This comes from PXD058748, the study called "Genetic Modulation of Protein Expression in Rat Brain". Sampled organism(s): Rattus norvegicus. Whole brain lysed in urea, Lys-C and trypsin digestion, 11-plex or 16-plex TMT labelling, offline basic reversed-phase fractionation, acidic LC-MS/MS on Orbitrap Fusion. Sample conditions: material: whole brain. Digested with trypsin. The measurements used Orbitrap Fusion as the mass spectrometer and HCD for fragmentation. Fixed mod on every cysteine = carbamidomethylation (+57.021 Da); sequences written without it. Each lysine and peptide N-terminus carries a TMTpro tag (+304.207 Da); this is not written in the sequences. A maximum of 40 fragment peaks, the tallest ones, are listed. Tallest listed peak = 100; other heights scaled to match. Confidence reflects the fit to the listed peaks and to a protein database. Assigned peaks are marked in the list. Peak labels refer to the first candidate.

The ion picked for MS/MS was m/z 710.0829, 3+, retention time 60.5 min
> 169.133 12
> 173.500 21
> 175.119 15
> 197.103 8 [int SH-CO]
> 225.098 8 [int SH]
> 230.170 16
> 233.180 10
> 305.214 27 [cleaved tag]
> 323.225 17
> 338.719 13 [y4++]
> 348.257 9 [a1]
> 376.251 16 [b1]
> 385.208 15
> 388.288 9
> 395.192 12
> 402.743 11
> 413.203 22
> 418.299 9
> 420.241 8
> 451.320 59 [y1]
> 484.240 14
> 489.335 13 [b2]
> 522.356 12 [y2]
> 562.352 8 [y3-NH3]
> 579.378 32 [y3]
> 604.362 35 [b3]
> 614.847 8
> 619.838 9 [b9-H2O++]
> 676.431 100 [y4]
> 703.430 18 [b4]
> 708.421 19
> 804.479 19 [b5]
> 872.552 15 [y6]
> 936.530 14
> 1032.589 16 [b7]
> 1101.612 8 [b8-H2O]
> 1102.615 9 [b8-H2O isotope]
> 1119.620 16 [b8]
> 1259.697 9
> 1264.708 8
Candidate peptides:
#1 AIDVTIDSHPVPGAK (prob. 0.99)
Mods: only the fixed ones
Calculated mass: 2127.2185 Da
Mass error: +3.9 ppm
Share of listed intensity explained: 65%
Backbone bonds with an ion: 12 of 14
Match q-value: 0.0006
Organism: Rattus norvegicus
Neutral mass: 2127.227 Da
Residues the ladder does not order: I6-D7, P10-V11